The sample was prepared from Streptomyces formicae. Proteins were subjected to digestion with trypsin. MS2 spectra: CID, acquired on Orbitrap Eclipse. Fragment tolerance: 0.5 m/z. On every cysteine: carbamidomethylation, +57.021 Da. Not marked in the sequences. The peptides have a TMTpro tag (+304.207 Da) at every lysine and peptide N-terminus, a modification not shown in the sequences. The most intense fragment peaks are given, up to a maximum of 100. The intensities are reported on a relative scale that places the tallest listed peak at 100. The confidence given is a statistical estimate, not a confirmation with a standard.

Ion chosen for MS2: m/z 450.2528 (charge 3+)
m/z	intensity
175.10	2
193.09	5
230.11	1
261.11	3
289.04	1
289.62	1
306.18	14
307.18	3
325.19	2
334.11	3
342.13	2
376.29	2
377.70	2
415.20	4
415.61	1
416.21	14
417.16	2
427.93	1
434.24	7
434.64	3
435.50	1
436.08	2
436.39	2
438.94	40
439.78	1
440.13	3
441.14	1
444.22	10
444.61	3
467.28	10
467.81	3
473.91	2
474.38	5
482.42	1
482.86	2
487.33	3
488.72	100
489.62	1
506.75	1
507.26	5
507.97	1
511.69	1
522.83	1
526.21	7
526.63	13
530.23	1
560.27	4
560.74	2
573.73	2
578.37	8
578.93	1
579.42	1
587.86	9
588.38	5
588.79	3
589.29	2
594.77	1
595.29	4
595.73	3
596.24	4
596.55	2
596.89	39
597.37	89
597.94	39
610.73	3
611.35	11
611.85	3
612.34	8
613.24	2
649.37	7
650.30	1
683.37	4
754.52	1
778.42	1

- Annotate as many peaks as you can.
  175.10 y1, 306.18 y6-H2O 2+, 376.29 b1, 416.21 y4, 417.16 y4 isotope, 444.22 prec-H2O 3+, 467.28 b7 2+, 487.33 y10 2+, 507.26 b2, 560.27 b3-H2O, 578.37 b3, 587.86 b10 2+, 611.35 y6-H2O, 649.37 b4, 650.30 b4 isotope

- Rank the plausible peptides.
  AMAAAGRPGSR, 99%

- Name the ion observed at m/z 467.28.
  m/z: 467.28 | Ion: b7 2+ | Description: the first 7 residues (AMAAAGR), charge 2+

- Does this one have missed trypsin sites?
  No.

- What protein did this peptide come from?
  O-methyltransferase (KY5_6672c, A0A291QIR9), residues 265 to 275.